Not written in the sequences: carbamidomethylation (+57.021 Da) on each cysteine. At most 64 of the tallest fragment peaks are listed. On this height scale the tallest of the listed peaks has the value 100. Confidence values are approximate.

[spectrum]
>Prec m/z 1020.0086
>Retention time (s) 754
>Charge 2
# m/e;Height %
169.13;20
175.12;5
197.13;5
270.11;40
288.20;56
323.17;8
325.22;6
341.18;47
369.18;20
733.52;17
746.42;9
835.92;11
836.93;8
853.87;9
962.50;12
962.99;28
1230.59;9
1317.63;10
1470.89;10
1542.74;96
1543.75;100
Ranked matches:
  DGPVKPQSPEEEKAGSDLR (almost certain)
Modified residues: none | Molecular formula: C85H139N25O33 | Monoisotopic mass: 2037.9967 Da | Precursor error: +2.9 ppm | Explained intensity: 80% | Taxon: Mus musculus
Annotation: y1 at 175.12, b3 at 270.11, y2 at 288.20, internal PVK at 325.22, a4 at 341.18, b4 at 369.18, y7 at 746.42, y15^2 at 835.92, y18^2 at 962.50, y11 at 1230.59, y12 at 1317.63, y14 at 1542.74, y14 13C at 1543.75

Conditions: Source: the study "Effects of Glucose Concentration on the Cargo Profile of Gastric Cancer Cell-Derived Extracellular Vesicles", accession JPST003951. The biological source of the sample is Mus musculus. Sample details: strain: GAN-KP gastric cancer cells; material: extracellular vesicles from conditioned medium. The proteins underwent trypsin digestion. Note that the instrument was Q Exactive.